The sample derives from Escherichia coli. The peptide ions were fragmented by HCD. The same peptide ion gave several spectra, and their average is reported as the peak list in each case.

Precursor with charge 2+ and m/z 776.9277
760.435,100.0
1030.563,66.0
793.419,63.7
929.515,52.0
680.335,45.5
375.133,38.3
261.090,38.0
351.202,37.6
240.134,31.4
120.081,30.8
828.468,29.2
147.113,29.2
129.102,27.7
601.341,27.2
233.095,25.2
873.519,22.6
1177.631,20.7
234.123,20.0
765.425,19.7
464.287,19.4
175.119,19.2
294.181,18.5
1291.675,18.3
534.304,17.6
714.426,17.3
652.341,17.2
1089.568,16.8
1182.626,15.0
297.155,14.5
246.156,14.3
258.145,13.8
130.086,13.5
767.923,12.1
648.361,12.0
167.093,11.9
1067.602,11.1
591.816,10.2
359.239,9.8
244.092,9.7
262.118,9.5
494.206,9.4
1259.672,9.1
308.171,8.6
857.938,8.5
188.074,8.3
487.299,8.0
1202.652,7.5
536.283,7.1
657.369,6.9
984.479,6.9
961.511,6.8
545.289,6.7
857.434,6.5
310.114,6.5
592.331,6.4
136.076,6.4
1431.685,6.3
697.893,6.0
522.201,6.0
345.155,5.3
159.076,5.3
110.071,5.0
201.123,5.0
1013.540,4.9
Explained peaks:
y1 +K 147.113
y2 +F 294.181
y3 +G 351.202
y4 +I 464.287
y7 +PAQ 760.435
y8 +I 873.519
y9 +H(cam) 1067.602
y9²⁺ 534.304
y10 +D 1182.626
y10²⁺ 591.816
y11²⁺ +I 648.361
y12²⁺ +V 697.893
b2 +GT 159.076
b3 +V 258.145
b6 +IDH(cam) 680.335
b7 +I 793.419
b9 +PA 961.511
b10 +Q 1089.568
b10²⁺ 545.289
b11 +I 1202.652
b12 +G 1259.672
y1-H2O 129.102
y1-NH3 130.086
b3-H2O 240.134
b10-H2O²⁺ 536.283
a6 652.341
a7 765.425
p-H2O²⁺ 767.923
int. TV 201.123
int. PAQ 297.155
int. H(cam)I 308.171
int. DH(cam) 310.114
Imm-H 110.071
Imm-F 120.081
Likeliest peptide: GTVIDH(cam)IPAQIGFK
Probability: 99%
Modified residues: carbamidomethylation on H6
Molecular formula: C71H113N19O20
Theoretical neutral mass: 1551.8409 Da
Matched intensity: 57%
Bond coverage: 11 of 13
Source protein: Aspartate carbamoyltransferase regulatory chain (pyrI, P0A7F3)
Protein positions: 15-28